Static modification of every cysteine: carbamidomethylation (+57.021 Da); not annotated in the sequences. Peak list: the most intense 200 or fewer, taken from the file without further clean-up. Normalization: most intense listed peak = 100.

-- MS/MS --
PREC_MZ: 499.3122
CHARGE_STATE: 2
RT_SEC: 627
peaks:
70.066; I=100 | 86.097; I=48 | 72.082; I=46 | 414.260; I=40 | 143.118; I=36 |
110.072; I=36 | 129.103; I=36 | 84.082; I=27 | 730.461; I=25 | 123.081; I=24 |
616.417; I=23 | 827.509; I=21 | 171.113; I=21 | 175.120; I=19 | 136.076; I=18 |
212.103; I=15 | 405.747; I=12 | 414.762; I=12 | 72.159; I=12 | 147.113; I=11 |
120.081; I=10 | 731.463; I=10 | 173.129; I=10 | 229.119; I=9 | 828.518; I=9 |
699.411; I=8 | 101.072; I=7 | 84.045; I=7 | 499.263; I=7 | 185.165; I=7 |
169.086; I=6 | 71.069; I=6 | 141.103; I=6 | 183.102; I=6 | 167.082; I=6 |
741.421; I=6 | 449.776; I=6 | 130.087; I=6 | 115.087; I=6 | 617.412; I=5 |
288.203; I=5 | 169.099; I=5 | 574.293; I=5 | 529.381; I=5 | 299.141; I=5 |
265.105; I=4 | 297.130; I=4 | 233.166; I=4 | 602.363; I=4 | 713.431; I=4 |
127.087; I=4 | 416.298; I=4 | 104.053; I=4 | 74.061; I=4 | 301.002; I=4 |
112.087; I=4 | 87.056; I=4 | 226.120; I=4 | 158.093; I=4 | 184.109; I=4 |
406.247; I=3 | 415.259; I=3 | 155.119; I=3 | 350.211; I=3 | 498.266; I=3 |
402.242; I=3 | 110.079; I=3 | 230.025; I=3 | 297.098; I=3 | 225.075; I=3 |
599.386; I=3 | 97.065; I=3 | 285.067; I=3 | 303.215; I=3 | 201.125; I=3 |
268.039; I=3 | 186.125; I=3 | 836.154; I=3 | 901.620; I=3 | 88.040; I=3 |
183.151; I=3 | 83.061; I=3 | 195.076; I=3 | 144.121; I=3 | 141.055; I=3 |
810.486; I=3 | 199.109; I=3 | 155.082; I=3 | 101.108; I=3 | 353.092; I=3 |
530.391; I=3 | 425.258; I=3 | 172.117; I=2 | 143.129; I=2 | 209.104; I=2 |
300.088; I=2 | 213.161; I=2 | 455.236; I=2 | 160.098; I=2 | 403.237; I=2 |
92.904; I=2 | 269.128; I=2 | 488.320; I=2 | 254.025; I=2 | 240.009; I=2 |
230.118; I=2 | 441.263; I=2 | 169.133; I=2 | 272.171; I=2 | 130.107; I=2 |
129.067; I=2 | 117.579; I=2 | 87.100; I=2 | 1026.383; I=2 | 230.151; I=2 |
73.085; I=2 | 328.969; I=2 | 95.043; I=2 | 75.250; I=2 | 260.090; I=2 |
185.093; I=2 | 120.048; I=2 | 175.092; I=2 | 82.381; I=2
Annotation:
- 70.07: Imm-P
- 86.10: Imm-L/I
- 72.08: Imm-V
- 414.26: y7 2+
- 143.12: a2
- 129.10: y1-H2O
- 84.08: Imm-K-NH3
- 730.46: y6
- 616.42: y5
- 827.51: y7
- 171.11: b2
- 212.10: int(PN)
- 405.75: y7-NH3 2+
- 414.76: y7 2+ isotope
- 147.11: y1
- 731.46: y6 isotope
- 173.13: int(SL-CO)
- 828.52: y7 isotope
- 71.07: Imm-P isotope
- 141.10: int(AP-CO)
- 449.78: y8 2+
- 130.09: y1-NH3
- 169.10: int(AP)
- 529.38: y4
- 713.43: y6-NH3
- 416.30: y3
- 112.09: Imm-R-NH3
- 87.06: Imm-N
- 184.11: int(PN-CO)
- 406.25: y7-NH3 2+ isotope
- 599.39: y5-NH3
- 303.22: y2
- 201.13: int(SL)
- 144.12: a2 isotope
- 810.49: y7-NH3
- 101.11: Imm-K
- 172.12: b2 isotope
- 441.26: y8-NH3 2+
- 130.11: y1-H2O isotope
- 87.10: Imm-L/I isotope
- 73.09: Imm-V isotope
First choice: VAPNSLLRK
Posterior probability: 0.99
Monoisotopic mass: 996.6080 Da | Intensity explained: 60% | Backbone bonds with an ion: 8 of 8 | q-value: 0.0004 | Protein: gamma-glutamyl-gamma-aminobutyrate hydrolase (NITMOv2_0185, A0A0K2G6R9) | Neutral mass: 996.610 Da | Residues whose order the peaks leave open: none

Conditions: Species of origin: Nitrospira moscoviensis. Sample details: strain: M-1; genome: NZ_CP011801.1; material: cells; medium: NOB mineral salts medium with nitrite; setting: membrane bioreactor, steady state; extract: membrane protein fraction (DDM solubilised). Protein digestion was performed with trypsin. Instrument used: Q Exactive.